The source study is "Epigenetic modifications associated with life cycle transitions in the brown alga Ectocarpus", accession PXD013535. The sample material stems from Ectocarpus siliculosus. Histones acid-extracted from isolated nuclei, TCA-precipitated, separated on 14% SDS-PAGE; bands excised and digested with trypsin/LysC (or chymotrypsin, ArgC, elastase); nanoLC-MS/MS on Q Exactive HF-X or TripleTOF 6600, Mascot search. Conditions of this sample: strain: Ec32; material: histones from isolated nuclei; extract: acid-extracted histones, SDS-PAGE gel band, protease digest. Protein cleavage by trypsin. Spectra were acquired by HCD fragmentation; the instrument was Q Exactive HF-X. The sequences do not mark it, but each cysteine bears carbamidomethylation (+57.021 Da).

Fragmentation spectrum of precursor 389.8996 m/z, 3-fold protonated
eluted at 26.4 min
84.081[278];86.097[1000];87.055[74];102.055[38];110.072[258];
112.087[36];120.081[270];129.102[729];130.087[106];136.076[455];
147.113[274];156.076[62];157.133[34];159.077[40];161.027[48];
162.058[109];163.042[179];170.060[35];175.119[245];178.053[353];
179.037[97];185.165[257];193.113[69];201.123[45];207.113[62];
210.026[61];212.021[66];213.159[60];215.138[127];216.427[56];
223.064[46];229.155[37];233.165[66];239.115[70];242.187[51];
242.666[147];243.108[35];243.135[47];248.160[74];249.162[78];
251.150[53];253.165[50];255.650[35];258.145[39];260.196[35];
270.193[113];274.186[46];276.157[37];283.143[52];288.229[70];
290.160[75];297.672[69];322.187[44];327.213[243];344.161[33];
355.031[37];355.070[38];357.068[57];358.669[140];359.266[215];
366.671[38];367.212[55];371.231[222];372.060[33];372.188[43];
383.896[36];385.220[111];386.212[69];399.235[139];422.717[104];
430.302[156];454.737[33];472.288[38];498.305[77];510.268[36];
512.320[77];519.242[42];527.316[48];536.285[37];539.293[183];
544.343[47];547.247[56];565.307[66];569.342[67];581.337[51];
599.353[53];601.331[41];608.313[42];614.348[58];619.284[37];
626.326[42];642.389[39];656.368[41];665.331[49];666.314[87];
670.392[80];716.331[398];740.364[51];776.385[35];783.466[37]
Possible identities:
1) LRELSALHTK, probability 99%
Modified residues: none; Elemental formula: C51H90N16O15; Calculated monoisotopic mass: 1166.6772 Da; Precursor error: -0.2 ppm; Intensity explained: 37%; Backbone bonds with an ion: 8 of 9; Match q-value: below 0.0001; Protein: Soluble NSF Attachment Protein (SNAP) Receptor (SNARE) (SNR4, D7G2Z0); Location: 78-87; Species: Ectocarpus siliculosus; Measured neutral mass: 1166.677 Da; Order not fixed by the main ion series: L1-R2
Peaks accounted for: 84.081 = K-NH3 immonium; 86.097 = L/I immonium; 102.055 = E immonium; 110.072 = H immonium; 112.087 = R-NH3 immonium; 129.102 = y1-H2O+; 130.087 = y1-NH3+; 147.113 = y1+; 193.113 = y3++; 248.160 = y2+; 253.165 = b2-NH3+; 270.193 = b2+; 322.187 = int(ALH); 367.212 = y3-H2O+; 383.896 = p-H2O+++; 385.220 = y3+; 399.235 = b3+; 498.305 = y4+; 512.320 = b4+; 569.342 = y5+; 581.337 = b5-H2O+; 599.353 = b5+; 656.368 = y6+; 670.392 = b6+; 783.466 = b7+